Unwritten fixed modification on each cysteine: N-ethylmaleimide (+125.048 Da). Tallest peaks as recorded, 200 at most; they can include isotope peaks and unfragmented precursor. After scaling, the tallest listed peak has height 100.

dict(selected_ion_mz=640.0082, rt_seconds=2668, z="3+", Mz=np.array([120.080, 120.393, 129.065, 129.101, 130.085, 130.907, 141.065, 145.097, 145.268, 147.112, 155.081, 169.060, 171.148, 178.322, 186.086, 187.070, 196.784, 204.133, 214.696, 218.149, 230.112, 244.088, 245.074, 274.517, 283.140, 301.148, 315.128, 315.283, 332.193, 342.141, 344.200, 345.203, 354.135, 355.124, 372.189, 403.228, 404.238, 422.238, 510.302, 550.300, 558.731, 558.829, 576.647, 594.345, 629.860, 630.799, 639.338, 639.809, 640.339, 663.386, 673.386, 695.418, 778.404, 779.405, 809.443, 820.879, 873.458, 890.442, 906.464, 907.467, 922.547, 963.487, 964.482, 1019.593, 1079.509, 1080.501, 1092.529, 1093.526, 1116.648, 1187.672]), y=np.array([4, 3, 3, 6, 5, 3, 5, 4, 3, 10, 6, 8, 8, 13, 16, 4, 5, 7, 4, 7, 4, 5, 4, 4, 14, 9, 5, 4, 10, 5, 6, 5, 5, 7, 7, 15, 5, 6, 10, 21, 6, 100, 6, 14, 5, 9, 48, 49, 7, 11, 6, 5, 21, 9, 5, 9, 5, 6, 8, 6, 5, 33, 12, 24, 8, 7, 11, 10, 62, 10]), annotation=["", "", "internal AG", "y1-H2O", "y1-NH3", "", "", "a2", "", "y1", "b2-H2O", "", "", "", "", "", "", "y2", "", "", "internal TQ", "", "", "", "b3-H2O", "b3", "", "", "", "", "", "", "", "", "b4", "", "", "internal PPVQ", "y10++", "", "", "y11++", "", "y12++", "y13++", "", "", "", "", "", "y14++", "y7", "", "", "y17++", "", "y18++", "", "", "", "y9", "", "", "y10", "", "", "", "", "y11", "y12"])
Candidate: ATQASNSAAPPVQLHGLAGK (confident)
Elemental formula: C82H136N26O27
Bond coverage: 12 of 19
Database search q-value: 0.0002
Protein match: ATP synthase subunit 5, mitochondrial (FGENESH: predicted gene_3.592, A0A0K3CCM0)
Protein positions: 14-33
Organism: Rhodotorula toruloides
Neutral mass: 1917.003 Da

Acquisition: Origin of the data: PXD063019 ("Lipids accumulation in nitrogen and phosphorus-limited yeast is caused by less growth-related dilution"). Species in the dataset: Yarrowia lipolytica and Rhodotorula toruloides. Digestion was done with trypsin. Fragmentation was done with HCD.